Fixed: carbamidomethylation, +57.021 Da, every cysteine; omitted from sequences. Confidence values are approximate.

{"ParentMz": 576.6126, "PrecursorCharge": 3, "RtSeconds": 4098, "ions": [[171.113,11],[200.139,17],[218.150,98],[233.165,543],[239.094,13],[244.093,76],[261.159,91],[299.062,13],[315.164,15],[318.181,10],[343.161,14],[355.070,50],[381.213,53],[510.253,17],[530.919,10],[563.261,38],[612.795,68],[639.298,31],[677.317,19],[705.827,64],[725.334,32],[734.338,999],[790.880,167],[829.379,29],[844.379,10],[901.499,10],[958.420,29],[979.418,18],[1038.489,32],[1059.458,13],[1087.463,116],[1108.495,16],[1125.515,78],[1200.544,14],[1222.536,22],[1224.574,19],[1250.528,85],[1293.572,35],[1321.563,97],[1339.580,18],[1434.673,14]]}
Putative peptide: FLGGEVSGARDEEYAK, near certain, 99%
Modified residues: none; Elemental formula: C75H114N20O27; Calculated monoisotopic mass: 1726.8162 Da; Precursor error: -0.1 ppm; Explained intensity: 81%; Bond coverage: 11 of 15; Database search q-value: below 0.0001; Protein match: Methionine--tRNA ligase (metG, O67298); Protein positions: 365-380; Taxon: Aquifex aeolicus; Neutral mass: 1726.816 Da
Fragment annotation: 218.150 y2, 381.213 y3, 510.253 y4, 639.298 y5, 1038.489 y9, 1125.515 y10, 563.261 y10++, 1224.574 y11, 612.795 y11++, 677.317 y12++, 705.827 y13++, 734.338 y14++, 790.880 y15++, 261.159 b2, 318.181 b3, 200.139 y2-H2O, 1108.495 y10-NH3, 725.334 y14-H2O++, 233.165 a2, 171.113 internal LG, 244.093 internal GGE, 315.164 internal VSGA, 343.161 internal GGEV

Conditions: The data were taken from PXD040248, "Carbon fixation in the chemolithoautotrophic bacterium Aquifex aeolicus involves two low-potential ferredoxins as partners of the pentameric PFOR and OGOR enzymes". Biological source: Aquifex aeolicus. Conditions of this sample: strain: VF5; material: cells; medium: SME mineral medium with H2/CO2 and thiosulfate; time: late exponential phase; extract: soluble fraction. The sample was digested using trypsin. Instrument: Q Exactive, HCD.